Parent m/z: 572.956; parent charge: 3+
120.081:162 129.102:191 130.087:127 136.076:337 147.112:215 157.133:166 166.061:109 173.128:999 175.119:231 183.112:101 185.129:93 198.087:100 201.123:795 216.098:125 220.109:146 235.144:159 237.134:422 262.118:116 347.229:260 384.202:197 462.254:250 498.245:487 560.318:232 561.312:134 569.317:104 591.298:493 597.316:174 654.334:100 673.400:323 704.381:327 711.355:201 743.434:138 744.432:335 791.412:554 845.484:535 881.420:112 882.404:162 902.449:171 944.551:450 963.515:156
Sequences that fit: {"VHFNVGGSQSIEDSLK": 0.99}
Formula: C74H117N21O26; Order not fixed by the main ion series: V1-H2, S8-Q9, S14-L15
Annotated peaks: 120.08 (imm. F), 129.10 (y1-H2O), 130.09 (y1-NH3), 147.11 (y1), 237.13 (b2), 347.23 (y3), 384.20 (b3), 462.25 (y4), 498.25 (b4), 569.32 (a5), 591.30 (y5), 597.32 (b5), 654.33 (b6), 704.38 (y6), 711.36 (b7), 791.41 (y7), 902.45 (y8-NH3)

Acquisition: Proteolysis: trypsin. Recorded on Q Exactive.